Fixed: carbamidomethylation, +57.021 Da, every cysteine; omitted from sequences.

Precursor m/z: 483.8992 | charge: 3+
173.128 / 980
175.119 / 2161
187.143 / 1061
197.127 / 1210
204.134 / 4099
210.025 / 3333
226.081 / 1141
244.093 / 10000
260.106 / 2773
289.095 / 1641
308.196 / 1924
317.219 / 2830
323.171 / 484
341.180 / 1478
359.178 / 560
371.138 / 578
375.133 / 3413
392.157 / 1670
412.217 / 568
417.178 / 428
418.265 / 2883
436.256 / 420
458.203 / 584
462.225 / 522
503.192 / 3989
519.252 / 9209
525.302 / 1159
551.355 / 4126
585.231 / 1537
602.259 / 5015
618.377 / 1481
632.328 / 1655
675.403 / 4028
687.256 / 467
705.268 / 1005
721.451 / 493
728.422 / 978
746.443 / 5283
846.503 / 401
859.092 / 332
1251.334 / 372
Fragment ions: 175.119 is y1, 289.095 is b2, 462.225 is y4, 519.252 is y5, 632.328 is y6, 687.256 is b6-H2O, 705.268 is b6
Top candidate: CQMGLDLLGSAER [99%]
Mods: only the fixed ones | Calculated monoisotopic mass: 1448.6752 Da | Intensity explained: 19% | Backbone bonds with an ion: 6 of 12 | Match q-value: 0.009 | Protein's organism: Salmo salar | Residues the ladder does not order: C1-Q2, M3-D6, S10-E12
Likely also present: DQMQVVAGSLTLGK (3+), giving 204.134 is y2, 244.093 is b2, 317.219 is y3, 375.133 is b3, 418.265 is y4, 503.192 is b4, 602.259 is b5, 618.377 is y6, 675.403 is y7, 746.443 is y8

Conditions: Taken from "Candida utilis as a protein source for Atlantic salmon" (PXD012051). Biological source: Salmo salar. Experimental condition: material: blood plasma. Protease used: trypsin. What were the spectra measured on? Q Exactive.